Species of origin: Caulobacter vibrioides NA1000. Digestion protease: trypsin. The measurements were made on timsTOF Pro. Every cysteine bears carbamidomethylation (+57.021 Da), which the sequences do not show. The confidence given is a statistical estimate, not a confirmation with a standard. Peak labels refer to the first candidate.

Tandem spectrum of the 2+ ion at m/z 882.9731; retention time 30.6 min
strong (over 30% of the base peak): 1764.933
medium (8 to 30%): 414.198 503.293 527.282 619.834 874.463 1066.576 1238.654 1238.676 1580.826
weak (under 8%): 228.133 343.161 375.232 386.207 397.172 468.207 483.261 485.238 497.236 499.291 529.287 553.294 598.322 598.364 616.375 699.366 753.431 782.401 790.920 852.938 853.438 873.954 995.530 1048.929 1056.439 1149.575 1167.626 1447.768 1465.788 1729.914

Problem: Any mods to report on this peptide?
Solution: Modifications to report: none.

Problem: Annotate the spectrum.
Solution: {"y3": 375.232, "y4": 503.293, "y5": 616.375, "y6": 753.431, "y8": 995.530, "y9": 1066.576, "y10": 1167.626, "y11": 1238.654, "y11++": 619.834, "y13": 1465.788, "y14": 1580.826, "y14++": 790.920, "b4": 414.198, "b5": 527.282, "b6": 598.322, "b7": 699.366, "b11": 1149.575, "y5-H2O": 598.364, "y13-H2O": 1447.768, "y14-NH3++": 782.401, "b4-NH3": 397.172, "a5": 499.291, "prec-H2O++": 873.954, "prec-NH3++": 874.463, "prec": 1764.933, "NL internal": 228.133, "IDN internal": 343.161}

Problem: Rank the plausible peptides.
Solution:
1. AIDNLATANQHIQSLR (prob. 0.99)

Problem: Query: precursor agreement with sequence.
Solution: The m/z should be 882.9712 in theory, so the error is +2.2 ppm.

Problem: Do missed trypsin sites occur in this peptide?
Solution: No missed sites.